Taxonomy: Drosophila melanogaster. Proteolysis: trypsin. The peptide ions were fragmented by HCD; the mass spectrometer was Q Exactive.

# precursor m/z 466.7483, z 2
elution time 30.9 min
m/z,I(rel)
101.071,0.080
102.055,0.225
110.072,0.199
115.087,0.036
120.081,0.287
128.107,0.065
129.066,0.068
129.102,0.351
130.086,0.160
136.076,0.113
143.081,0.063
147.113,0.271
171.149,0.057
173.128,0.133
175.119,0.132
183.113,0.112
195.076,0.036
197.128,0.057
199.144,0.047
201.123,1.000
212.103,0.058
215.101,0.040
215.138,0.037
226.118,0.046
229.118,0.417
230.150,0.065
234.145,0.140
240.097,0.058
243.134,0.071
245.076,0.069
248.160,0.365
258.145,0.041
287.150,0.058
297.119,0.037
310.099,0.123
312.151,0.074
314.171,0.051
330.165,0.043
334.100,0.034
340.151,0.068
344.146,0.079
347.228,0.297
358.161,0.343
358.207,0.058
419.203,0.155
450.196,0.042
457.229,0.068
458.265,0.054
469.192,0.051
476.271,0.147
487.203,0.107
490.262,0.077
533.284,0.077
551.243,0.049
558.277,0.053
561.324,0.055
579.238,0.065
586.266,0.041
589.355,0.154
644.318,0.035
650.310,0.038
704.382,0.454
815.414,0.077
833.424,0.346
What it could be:
- VEDIEVTK | almost certain
PTMs: none | Elemental formula: C40H69N9O16 | Calculated mass: 931.4862 Da | Share of listed intensity explained: 65% | Bond coverage: 7 of 7 | Protein: G patch domain-containing protein 4 (Dmel\CG15561, Q9V9Z8) | Protein positions: 137-144 | Species: Drosophila melanogaster | Observed mass: 931.482 Da
Peaks accounted for: 201.12 is a2; 704.38 is y6; 229.12 is b2; 248.16 is y2; 129.10 is y1-H2O; 833.42 is y7; 358.16 is EDI internal; 347.23 is y3; 147.11 is y1; 102.06 is imm(E); 130.09 is y1-NH3; 589.36 is y5; 476.27 is y4; 487.20 is EDIE internal; 344.15 is b3; 815.41 is y7-H2O; 243.13 is IE internal; 245.08 is ED internal; 457.23 is b4; 340.15 is EDI-H2O internal; 230.15 is y2-H2O; 458.27 is y4-H2O; 558.28 is a5; 330.17 is EVT internal; 586.27 is b5; 215.14 is IE-CO internal